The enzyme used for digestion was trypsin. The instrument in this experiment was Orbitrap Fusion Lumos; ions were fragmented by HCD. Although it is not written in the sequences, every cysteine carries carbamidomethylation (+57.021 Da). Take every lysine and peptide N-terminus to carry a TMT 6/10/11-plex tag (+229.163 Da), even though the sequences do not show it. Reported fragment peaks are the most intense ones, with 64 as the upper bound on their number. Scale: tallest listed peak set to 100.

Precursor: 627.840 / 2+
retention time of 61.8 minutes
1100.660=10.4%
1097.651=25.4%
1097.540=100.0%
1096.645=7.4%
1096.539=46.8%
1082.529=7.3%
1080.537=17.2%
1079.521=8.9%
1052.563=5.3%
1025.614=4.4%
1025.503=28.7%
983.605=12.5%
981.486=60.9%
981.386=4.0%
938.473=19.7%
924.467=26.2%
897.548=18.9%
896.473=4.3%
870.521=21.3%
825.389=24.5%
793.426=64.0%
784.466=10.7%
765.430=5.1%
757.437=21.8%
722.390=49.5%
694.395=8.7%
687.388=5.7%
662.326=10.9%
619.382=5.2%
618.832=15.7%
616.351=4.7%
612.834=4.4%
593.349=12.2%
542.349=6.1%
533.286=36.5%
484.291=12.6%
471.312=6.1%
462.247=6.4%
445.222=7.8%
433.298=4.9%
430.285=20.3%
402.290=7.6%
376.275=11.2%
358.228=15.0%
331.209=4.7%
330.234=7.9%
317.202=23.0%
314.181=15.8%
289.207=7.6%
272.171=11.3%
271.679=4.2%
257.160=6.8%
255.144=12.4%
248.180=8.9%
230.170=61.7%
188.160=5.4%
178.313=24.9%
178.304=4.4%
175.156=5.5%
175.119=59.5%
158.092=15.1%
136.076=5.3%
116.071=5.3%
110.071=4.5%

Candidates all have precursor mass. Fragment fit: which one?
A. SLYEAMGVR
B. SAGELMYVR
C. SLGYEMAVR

Candidate A. Tally of matched b and y ions: 14 for A, 5 for B and 6 for C.

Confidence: 99%
Peak annotations:
immonium Y: 136.08
y_1-17: 158.09
y_1: 175.12
intact tag: 230.17
y_2-17: 257.16
a_1: 289.21
y_3-17: 314.18
b_1: 317.20
y_3: 331.21
a_2: 402.29
b_2: 430.29
y_4-17: 445.22
y_4: 462.25
y_5: 533.29
b_3: 593.35
p-18^2+: 618.83
y_6: 662.33
a_4: 694.40
b_4: 722.39
a_5: 765.43
b_5: 793.43
y_7: 825.39
a_6: 896.47
b_6: 924.47
y_8: 938.47
b_7: 981.49
Looks chimeric with: QLASQLIPR, charge 2, m/z 627.89; its peaks: y_2 272.17, b_2 471.31, b_3 542.35, b_5 757.44, y_7 784.47, b_6 870.52, y_8 897.55, b_7 983.61